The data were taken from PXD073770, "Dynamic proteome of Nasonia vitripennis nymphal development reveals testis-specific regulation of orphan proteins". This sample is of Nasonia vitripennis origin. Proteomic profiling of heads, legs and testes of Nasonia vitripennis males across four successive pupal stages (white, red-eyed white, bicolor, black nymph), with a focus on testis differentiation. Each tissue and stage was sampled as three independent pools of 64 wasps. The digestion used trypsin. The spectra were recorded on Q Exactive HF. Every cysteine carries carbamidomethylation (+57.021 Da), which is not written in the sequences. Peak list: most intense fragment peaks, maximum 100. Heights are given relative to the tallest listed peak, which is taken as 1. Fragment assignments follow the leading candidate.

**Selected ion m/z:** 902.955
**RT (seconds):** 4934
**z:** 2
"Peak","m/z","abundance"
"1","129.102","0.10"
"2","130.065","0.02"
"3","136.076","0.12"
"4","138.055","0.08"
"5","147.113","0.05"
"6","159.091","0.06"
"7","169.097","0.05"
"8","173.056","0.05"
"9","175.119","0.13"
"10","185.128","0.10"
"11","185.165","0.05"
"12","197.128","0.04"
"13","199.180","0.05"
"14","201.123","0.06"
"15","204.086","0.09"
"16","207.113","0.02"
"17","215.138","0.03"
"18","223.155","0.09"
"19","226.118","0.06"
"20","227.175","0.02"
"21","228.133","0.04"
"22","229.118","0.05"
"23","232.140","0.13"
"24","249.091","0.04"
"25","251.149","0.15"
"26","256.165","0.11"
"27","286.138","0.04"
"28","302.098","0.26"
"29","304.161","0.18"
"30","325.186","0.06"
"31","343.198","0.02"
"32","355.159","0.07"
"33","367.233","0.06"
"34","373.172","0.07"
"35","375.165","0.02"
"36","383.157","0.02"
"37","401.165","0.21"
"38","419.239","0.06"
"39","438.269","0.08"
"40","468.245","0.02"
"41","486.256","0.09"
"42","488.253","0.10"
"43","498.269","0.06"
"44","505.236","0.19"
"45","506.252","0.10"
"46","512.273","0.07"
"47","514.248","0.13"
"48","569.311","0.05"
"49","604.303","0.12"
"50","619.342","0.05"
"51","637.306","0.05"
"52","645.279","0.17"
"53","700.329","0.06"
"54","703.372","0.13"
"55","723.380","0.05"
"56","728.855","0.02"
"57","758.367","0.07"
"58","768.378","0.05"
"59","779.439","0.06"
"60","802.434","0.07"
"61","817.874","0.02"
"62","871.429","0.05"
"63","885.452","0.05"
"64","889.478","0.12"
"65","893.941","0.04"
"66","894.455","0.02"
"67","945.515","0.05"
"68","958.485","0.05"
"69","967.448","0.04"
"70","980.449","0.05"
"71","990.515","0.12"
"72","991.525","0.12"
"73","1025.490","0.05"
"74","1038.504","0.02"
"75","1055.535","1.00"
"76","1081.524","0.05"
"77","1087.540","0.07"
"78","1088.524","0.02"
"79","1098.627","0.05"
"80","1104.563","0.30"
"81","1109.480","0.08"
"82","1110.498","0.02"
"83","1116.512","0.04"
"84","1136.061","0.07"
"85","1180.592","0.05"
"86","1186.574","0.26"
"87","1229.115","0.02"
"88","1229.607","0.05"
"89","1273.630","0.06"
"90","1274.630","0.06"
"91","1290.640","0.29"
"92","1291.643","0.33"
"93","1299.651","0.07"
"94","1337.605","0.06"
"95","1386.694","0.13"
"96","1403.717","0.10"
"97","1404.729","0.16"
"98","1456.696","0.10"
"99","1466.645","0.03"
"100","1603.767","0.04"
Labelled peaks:
175.119	y1+
304.161	y2+
645.279	y5+
758.367	y6+
958.485	y8+
1055.535	y9+
1186.574	y10+
1299.651	y11+
1386.694	y12+
185.128	b2+
256.165	b3+
506.252	b5+
619.342	b6+
1038.504	y9-NH3+
1603.767	y14-NH3+
488.253	b5-H2O+
894.455	precursor-NH3++
136.076	Y immonium
ID: IAAYSLMPSLLPEDER
How sure: very likely
PTMs: none; Monoisotopic mass: 1803.9077 Da; Share of listed intensity explained: 30%; Bonds covered: 11 of 15; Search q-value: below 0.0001; Protein match: Epoxide hydrolase (100119048, A0A7M7G3T1); Species: Nasonia vitripennis; Precursor neutral mass: 1803.895 Da; Stretches of unproven order: I1-A2, S9-L10, P12-D14